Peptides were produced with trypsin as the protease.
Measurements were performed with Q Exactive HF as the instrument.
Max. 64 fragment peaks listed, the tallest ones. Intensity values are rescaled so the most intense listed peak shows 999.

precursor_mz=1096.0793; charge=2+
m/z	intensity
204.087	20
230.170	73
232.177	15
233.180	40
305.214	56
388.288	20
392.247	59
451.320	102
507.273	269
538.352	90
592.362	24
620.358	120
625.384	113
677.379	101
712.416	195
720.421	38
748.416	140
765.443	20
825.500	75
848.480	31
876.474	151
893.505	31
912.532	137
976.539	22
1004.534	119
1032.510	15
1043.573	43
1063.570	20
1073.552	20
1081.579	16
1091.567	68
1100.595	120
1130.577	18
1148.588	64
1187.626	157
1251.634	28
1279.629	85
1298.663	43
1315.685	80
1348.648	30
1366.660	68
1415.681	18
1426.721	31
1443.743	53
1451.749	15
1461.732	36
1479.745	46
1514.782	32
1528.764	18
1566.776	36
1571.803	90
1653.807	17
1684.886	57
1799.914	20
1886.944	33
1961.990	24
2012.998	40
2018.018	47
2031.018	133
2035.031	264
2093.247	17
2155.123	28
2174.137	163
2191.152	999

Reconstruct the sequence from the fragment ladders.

Taking the precursor at m/z 1096.0793 with its charge of 2+, we get a neutral mass of 2190.144 Da.

y series, read from the C-terminus, beginning at water plus a proton (19.018):
y1 451.320: +432.302 = K(+304.21)
y2 538.352: +87.032 = S
y3 625.384: +87.032 = S
y4 712.416: +87.032 = S
y5 825.500: +113.084 = L/I
y6 912.532: +87.032 = S
y7 1043.573: +131.041 = M
y8 1100.595: +57.022 = G
y9 1187.626: +87.031 = S
y10 1315.685: +128.059 = Q
y11 1443.743: +128.058 = Q
y12 1514.782: +71.039 = A
y13 1571.803: +57.021 = G
y14 1684.886: +113.083 = L/I
y15 1799.914: +115.028 = D
From the final y ion to the full peptide (MH+): 391.24 = S with the terminal +304.21

Reading from the N-terminal end, the b series starts at a proton (1.007):
b1 392.247: +391.240 = S with the terminal +304.21
b2 507.273: +115.026 = D
b3 620.358: +113.085 = L/I
b4 677.379: +57.021 = G
b5 748.416: +71.037 = A
b6 876.474: +128.058 = Q
b7 1004.534: +128.060 = Q
b8 1091.567: +87.033 = S
b9 1148.588: +57.021 = G
b10 1279.629: +131.041 = M
b11 1366.660: +87.031 = S
b12 1479.745: +113.085 = L/I
b13 1566.776: +87.031 = S
b14 1653.807: +87.031 = S
How far from the last b ion to MH+ minus water? 519.33 = a gap that could be K(+304.21) + S

The match is the peptide [+304.2071]-SDIGAQQSGMSLSSSK[+304.2071]. Its calculated mass is 2190.145 Da. Telling L from I takes more than these masses.

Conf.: 99%
Fragment annotation:
2191.152: precursor
507.273: b2
712.416: y4
1187.626: y9
876.474: b6
748.416: b5
912.532: y6
1100.595: y8
620.358: b3
1004.534: b7
625.384: y3
451.320: y1
677.379: b4
1571.803: y13
538.352: y2
1279.629: b10
1315.685: y10
825.500: y5
1091.567: b8
1366.660: b11
1148.588: b9
392.247: b1
1684.886: y14
305.214: whole tag
1443.743: y11
1479.745: b12
1298.663: y10-NH3
1043.573: y7
720.421: a5
1566.776: b13
1461.732: b12-H2O
1514.782: y12
848.480: a6
1426.721: y11-NH3
1348.648: b11-H2O
1251.634: a10
592.362: a3
976.539: a7
1063.570: a8
1073.552: b8-H2O
1799.914: y15
1130.577: b9-H2O
1653.807: b14
1451.749: a12